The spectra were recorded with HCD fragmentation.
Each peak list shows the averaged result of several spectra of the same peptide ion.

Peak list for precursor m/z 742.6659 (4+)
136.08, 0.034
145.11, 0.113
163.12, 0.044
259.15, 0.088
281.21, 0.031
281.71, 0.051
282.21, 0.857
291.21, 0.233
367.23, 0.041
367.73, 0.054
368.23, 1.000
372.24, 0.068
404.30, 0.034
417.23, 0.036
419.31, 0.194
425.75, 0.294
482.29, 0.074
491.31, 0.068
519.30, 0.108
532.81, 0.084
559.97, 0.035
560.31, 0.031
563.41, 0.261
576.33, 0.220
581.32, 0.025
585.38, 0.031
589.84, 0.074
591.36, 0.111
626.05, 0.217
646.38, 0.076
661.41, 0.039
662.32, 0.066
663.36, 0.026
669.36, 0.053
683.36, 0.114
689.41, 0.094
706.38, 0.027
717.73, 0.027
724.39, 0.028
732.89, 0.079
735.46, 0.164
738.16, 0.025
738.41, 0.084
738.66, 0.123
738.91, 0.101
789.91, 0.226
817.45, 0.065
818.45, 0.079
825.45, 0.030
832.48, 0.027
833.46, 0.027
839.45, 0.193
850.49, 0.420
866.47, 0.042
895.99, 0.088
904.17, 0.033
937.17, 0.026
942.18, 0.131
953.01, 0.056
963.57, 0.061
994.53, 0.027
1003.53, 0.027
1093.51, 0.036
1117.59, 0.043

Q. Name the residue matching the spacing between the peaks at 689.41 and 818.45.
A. Delta = 129.04; match: glutamate (E) (residue mass 129.04).

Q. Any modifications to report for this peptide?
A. Reportable modification: yes; an iTRAQ 4-plex tag on the N-terminus, carbamidomethylation on C7, an iTRAQ 4-plex tag on K9, an iTRAQ 4-plex tag on K20 and an iTRAQ 4-plex tag on K21.

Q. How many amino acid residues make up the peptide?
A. 21 residues in total.

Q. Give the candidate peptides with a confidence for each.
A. (itraq4)-NLFGIEC(cam)DK(itraq4)VNVLNTLNGDK(itraq4)K(itraq4)
Confidence in the match: very strong

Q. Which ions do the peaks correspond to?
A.
ion	m/z
y(1)	291.21
y(2)	563.41
y(2)^2	282.21
y(4)	735.46
y(4)^2	368.23
b(1)	259.15
b(2)	372.24
b(3)	519.30
b(4)	576.33
b(5)	689.41
b(6)	818.45
b(8)	1093.51
b(9)^2	683.36
b(10)^2	732.89
b(11)^2	789.91
b(12)^2	839.45
b(13)^2	895.99
b(14)^2	953.01
b(15)^2	1003.53
y(3)-NH3	661.41
y(5)-NH3	832.48
b(15)-H2O^2	994.53
a(3)	491.31
precursor-H2O^4	738.16
precursor-NH3^4	738.41
int K(itraq4)VNV	585.38
tag ion	145.11
precursor-NH3^4 isotope	738.66
precursor-NH3^4 2nd isotope	738.91

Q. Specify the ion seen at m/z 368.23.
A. You are looking at y(4)^2 at m/z 368.23, which corresponds to the last 4 residues (GDKK), charge 2+.